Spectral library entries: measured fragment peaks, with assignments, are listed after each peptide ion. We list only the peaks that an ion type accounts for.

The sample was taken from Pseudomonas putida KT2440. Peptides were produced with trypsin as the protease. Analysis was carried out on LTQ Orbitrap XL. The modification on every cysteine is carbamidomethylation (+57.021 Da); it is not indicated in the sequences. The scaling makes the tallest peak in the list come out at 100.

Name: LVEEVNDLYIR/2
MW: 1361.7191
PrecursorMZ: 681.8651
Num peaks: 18
175.118 12 y1
185.164 100 a2
213.159 48 b2
229.118 4 internal VE
259.091 12 internal EE
288.202 6 y2
342.200 7 b3
358.162 4 internal VEE
451.264 9 y3
471.246 7 b4
564.349 16 y4
679.377 4 y5
793.419 36 y6
892.483 27 y7
1021.527 27 y8
1132.559 4 y9-H2O
1150.570 78 y9
1249.623 2 y10
Probability correct: 99%

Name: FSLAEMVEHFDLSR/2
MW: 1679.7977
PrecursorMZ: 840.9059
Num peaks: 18
120.081 36 F immonium
175.118 13 y1
235.107 34 b2
330.181 63 b3-H2O
348.191 13 b3
375.234 51 y3
490.262 6 y4
567.272 5 y9++
637.330 27 y5
667.311 30 y11++
723.853 26 y12++
767.371 13 y13++
774.387 73 y6
903.430 100 y7
1002.498 91 y8
1133.538 90 y9
1262.583 75 y10
1333.621 60 y11
Probability correct: 99%